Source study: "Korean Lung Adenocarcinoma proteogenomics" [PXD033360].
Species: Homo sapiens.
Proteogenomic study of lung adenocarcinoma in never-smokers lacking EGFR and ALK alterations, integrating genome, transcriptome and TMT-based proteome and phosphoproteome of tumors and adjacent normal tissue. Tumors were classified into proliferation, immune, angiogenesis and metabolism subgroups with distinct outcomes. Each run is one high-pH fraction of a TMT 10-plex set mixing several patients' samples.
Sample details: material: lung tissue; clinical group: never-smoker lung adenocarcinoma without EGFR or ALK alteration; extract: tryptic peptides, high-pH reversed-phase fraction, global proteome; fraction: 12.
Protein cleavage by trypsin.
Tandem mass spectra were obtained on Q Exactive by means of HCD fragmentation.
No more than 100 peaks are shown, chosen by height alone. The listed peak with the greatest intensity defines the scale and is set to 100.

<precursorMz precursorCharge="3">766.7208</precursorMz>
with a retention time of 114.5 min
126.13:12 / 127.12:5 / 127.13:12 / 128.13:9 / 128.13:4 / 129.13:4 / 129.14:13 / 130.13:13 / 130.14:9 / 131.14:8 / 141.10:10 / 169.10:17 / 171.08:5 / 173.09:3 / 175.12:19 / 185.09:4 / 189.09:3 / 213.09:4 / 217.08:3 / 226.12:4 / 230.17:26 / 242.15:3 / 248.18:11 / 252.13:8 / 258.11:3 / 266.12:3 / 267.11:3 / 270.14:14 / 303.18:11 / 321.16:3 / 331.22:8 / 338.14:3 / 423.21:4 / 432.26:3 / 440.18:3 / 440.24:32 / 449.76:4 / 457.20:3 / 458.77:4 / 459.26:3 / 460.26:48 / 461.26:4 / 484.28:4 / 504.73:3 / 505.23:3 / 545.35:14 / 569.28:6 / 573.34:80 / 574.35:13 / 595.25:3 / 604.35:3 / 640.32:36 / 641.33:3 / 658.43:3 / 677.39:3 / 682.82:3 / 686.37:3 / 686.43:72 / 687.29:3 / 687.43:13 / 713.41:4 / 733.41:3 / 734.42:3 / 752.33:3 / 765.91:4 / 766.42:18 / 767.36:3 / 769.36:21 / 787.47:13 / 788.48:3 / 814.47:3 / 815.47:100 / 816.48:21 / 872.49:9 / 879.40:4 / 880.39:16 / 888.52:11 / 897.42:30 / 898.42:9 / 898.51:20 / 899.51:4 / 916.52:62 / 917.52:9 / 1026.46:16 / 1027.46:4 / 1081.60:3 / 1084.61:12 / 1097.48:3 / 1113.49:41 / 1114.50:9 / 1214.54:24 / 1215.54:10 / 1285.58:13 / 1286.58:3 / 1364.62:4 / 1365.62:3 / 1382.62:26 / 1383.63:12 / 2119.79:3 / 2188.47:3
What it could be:
#1 (+229.16)-TEILETPATSEQEAEHQR	99%
Modifications: a TMT 6/10/11-plex tag on the N-terminus
Cleavages seen: 17 of 17
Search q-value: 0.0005
From protein: Ras GTPase-activating-like protein IQGAP1 (IQGAP1, P46940)
Species: Homo sapiens
Neutral mass: 2297.141 Da
Order not shown by the fragments: none
Annotated peaks: [(126.13, "reporter"), (127.12, "reporter"), (127.13, "reporter"), (128.13, "reporter"), (128.13, "reporter"), (129.13, "reporter"), (129.14, "reporter"), (130.13, "reporter"), (130.14, "reporter"), (131.14, "reporter"), (141.10, "int. PA-CO"), (169.10, "int. PA"), (171.08, "int. TS-H2O"), (173.09, "int. AT"), (175.12, "y1"), (189.09, "int. TS"), (217.08, "int. SE"), (230.17, "whole tag"), (252.13, "int. TPA-H2O"), (258.11, "int. EQ"), (266.12, "int. HQ"), (267.11, "int. EH"), (270.14, "int. TPA"), (303.18, "y2"), (331.22, "b1"), (338.14, "int. AEH"), (423.21, "y3-NH3"), (432.26, "a2"), (440.24, "y3"), (460.26, "b2"), (461.26, "b2 isotope"), (504.73, "y8-H2O^2+"), (505.23, "y8-H2O^2+ isotope"), (545.35, "a3"), (569.28, "y4"), (573.34, "b3"), (574.35, "b3 isotope"), (640.32, "y5"), (641.33, "y5 isotope"), (658.43, "a4"), (682.82, "y12-H2O^2+"), (686.43, "b4"), (687.43, "b4 isotope"), (752.33, "y6-NH3"), (769.36, "y6"), (787.47, "a5"), (788.48, "a5 isotope"), (815.47, "b5"), (816.48, "b5 isotope"), (879.40, "y7-H2O"), (880.39, "y7-NH3"), (888.52, "a6"), (897.42, "y7"), (898.42, "y7 isotope"), (898.51, "b6-H2O"), (899.51, "b6-H2O isotope"), (916.52, "b6"), (917.52, "b6 isotope"), (1026.46, "y8"), (1027.46, "y8 isotope"), (1084.61, "b8"), (1113.49, "y9"), (1114.50, "y9 isotope"), (1214.54, "y10"), (1215.54, "y10 isotope"), (1285.58, "y11"), (1286.58, "y11 isotope"), (1364.62, "y12-H2O"), (1365.62, "y12-H2O isotope"), (1382.62, "y12"), (1383.63, "y12 isotope")]